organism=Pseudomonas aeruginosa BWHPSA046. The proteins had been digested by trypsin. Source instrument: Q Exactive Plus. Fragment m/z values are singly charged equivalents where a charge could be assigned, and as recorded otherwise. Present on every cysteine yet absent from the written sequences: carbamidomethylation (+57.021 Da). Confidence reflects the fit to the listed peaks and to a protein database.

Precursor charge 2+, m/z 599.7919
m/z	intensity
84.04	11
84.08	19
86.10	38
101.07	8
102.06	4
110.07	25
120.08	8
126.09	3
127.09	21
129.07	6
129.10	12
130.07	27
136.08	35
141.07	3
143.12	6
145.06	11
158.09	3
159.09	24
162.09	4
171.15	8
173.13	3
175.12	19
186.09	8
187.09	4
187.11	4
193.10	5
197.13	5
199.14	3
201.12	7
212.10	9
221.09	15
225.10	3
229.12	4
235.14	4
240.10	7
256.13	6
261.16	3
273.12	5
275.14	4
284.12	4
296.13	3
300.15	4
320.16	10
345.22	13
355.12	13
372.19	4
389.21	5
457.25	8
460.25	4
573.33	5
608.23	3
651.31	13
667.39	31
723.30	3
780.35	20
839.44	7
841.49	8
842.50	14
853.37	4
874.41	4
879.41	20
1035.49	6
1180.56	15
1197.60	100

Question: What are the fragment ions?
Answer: Y immonium = 136.08, y8 = 879.41, y7 = 780.35, K-17 immonium = 84.08, b2 = 221.09, y6 = 651.31, y1-18 = 129.10, E-18 immonium = 84.04, b3 = 320.16, F immonium = 120.08, Q immonium = 101.07, y10 = 1035.49, a2 = 193.10, y4 = 389.21, E immonium = 102.06, y2-17 = 187.11, y4-17 = 372.19, y3 = 261.16

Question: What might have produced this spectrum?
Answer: YGVVEFDQGGK (0.99)

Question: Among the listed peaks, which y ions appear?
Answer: y3, y4, y6, y7, y8 and y10.

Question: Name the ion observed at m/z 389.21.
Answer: The signal at m/z 389.21 corresponds to y4, namely the last 4 residues (QGGK), charge 1+.

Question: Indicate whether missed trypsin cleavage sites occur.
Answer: No missed sites.